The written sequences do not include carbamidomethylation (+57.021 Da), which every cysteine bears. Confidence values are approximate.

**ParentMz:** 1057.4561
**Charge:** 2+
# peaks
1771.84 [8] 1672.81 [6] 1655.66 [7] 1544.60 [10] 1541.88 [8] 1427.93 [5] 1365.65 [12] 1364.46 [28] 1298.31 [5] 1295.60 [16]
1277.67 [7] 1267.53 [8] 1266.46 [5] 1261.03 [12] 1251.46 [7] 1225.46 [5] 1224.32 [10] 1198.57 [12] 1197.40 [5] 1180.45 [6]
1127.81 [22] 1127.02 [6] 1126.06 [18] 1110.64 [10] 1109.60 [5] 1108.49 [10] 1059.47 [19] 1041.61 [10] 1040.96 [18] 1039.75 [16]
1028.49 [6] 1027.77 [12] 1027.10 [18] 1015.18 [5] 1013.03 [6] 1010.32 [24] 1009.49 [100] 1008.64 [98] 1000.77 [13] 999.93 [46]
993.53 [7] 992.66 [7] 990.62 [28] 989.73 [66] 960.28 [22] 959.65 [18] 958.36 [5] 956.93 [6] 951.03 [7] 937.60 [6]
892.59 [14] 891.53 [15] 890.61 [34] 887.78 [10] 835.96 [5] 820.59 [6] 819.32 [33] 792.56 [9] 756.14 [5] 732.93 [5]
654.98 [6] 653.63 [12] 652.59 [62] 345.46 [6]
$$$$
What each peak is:
y3	345.46
y6	652.59
y6 13C	653.63
y8-H3PO4	792.56
y7	819.32
y15++	835.96
y17-H3PO4++	887.78
y8	890.61
y8 13C	891.53
y9	989.73
p-H3PO4++	1008.64
b9-NH3	1009.49
b9-NH3 13C	1010.32
b10-H3PO4	1027.77
b10-NH3	1108.49
b10-NH3 13C	1109.60
y11-H2O	1127.81
y12	1261.03
b12-H2O	1277.67
b12	1295.60
y13	1427.93
y14	1541.88
Assignment: LESNENS(+79.97)DGVVAS(+79.97)PPLPTK
ID confidence: 0.90
Other contenders: LES(+79.97)NENSDGVVAS(+79.97)PPLPTK, 0.05
Localization is not certain.
Molecular formula: C83H138N22O38P2; Calculated mass: 2112.9018 Da; Error: -1.9 ppm; Bonds covered: 9 of 18; Residues whose order the peaks leave open: L1-N4, D8-V10, P14-L16, P17-K19

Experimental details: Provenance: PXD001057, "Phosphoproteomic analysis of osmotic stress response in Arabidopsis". Organism: Arabidopsis thaliana. Recorded for this sample: strain: Columbia-0; genotype: wild type; time: 10 d growth, 5 min treatment; medium: modified Murashige and Skoog liquid medium with 1% sucrose; extract: soluble fraction, phosphopeptides enriched by TiO2; fraction: SCX fraction 3. Note that the instrument was LTQ Orbitrap. Fragment m/z values are accurate only to about 0.5.